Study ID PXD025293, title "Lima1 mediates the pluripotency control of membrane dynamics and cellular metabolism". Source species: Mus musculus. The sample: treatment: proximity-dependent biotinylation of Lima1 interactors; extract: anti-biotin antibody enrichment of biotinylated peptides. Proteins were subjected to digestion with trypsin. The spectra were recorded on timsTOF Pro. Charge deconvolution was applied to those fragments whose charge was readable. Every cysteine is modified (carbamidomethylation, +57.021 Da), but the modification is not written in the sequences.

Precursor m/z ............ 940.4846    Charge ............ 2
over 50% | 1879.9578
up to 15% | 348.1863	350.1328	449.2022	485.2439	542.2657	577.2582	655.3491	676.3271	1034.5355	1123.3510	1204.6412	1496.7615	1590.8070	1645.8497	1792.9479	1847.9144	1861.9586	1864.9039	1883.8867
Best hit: SFDVQVGLHELLGHGSGK
Reliability: highly likely
Mods: none | Calculated mass: 1878.9588 Da | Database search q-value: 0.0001 | Precursor neutral mass: 1878.955 Da | Specificity: one end was not made by the enzyme
Fragment assignments: {"348.1863": "y4", "350.1328": "b3", "449.2022": "b4", "485.2439": "y5", "542.2657": "y6", "577.2582": "b5", "655.3491": "y7", "676.3271": "b6", "1034.5355": "y10", "1204.6412": "y12", "1645.8497": "y16", "1879.9578": "prec"}